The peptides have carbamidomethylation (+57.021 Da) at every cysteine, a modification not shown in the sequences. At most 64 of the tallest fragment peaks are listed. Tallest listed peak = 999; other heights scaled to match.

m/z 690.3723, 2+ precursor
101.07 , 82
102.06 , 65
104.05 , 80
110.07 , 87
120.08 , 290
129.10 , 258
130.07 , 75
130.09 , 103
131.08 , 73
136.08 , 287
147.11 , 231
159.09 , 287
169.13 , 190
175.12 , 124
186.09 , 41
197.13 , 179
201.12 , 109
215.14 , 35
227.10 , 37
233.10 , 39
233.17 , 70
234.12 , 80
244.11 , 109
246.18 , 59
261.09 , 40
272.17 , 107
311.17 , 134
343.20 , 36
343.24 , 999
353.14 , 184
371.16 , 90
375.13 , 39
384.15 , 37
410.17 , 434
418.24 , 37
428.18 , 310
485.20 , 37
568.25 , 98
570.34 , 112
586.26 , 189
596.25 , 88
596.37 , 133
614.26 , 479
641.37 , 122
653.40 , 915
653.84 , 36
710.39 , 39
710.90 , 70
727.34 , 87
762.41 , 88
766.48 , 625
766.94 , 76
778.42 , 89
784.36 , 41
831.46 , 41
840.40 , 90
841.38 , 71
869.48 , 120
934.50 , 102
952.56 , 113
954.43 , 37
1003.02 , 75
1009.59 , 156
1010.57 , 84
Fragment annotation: [(147.11, "y(1) +K"), (246.18, "y(2) +V"), (343.24, "y(3) +P"), (596.37, "y(6) +GPV"), (653.40, "y(7) +G"), (766.48, "y(8) +I"), (952.56, "y(9) +W"), (1009.59, "y(10) +G"), (371.16, "b(4)"), (428.18, "b(5) +G"), (614.26, "b(6) +W"), (727.34, "b(7) +I"), (784.36, "b(8) +G"), (841.38, "b(9) +G"), (129.10, "y(1)-H2O"), (130.09, "y(1)-NH3"), (353.14, "b(4)-H2O"), (410.17, "b(5)-H2O"), (596.25, "b(6)-H2O"), (586.26, "a(6)"), (169.13, "int(PV-CO)"), (197.13, "int(PV)"), (244.11, "int(GW)"), (311.17, "int(GGPV)"), (101.07, "imm(Q)"), (159.09, "imm(W)")]
ID: [Gln->pyro-Glu]-QTGTGWIGGPVPVK (prob. 0.99)
Modifications: cyclisation to pyroglutamate on the N-terminus
Precursor error: +4.0 ppm
Share of listed intensity explained: 68%
Bonds covered: 9 of 13
From protein: Trinucleotide repeat-containing gene 6C protein (TNRC6C, Q9HCJ0)
Residues: 897-910
Protein's organism: Homo sapiens
Neutral mass: 1378.730 Da
Order not shown by the fragments: Q1-T4, P10-V11

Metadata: Biological source: Homo sapiens. Conditions of this sample: strain: HEK293T; medium: DMEM with 10% fetal calf serum and 2 mM glutamine; method: Q Exactive, HCD, label-free. Enzymatic digestion was performed using trypsin. The peptide ions were fragmented by HCD.